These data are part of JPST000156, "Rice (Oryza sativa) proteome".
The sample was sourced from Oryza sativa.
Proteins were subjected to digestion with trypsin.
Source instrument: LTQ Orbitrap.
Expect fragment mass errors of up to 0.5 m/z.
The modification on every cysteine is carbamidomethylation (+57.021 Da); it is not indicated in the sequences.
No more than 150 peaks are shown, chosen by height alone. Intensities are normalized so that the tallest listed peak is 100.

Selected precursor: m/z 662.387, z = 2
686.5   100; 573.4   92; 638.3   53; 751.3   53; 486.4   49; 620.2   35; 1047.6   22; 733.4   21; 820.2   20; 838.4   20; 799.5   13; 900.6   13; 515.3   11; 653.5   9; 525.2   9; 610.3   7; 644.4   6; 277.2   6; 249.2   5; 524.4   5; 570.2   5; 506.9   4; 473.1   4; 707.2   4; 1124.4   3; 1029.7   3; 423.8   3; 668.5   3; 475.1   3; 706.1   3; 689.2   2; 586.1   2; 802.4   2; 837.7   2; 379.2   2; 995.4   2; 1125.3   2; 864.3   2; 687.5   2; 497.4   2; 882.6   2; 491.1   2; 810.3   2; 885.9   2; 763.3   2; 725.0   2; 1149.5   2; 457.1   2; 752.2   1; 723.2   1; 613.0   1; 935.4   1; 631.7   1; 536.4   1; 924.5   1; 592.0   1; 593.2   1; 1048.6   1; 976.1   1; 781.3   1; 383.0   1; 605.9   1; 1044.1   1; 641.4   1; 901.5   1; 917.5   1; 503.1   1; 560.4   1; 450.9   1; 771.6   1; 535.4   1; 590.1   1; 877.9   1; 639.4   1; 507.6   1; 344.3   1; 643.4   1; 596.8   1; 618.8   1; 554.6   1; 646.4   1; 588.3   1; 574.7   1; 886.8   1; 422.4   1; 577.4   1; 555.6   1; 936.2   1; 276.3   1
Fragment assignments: y4 (486.4), y5 (573.4), y6 (686.5), y7 (799.5), y8 (900.6), y9 (1047.6), y9(2+) (524.4), b2 (277.2), b4 (525.2), b5 (638.3), b6 (751.3), b7 (838.4), y6-H2O (668.5), y9-H2O (1029.7), y9-H2O(2+) (515.3), b6-H2O (733.4), a2 (249.2), a5 (610.3), precursor-H2O(2+) (653.5), b5 M+1 (639.4), y6 M+1 (687.5), b6 M+1 (752.2), y8 M+1 (901.5)
Match: YIFTLLSPITR 0.99
Mods: none
Share of listed intensity explained: 76%
Cleavages seen: 6 of 10
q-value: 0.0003
Measured neutral mass: 1322.759 Da
Order taken from the database: Y1-I2, P8-R11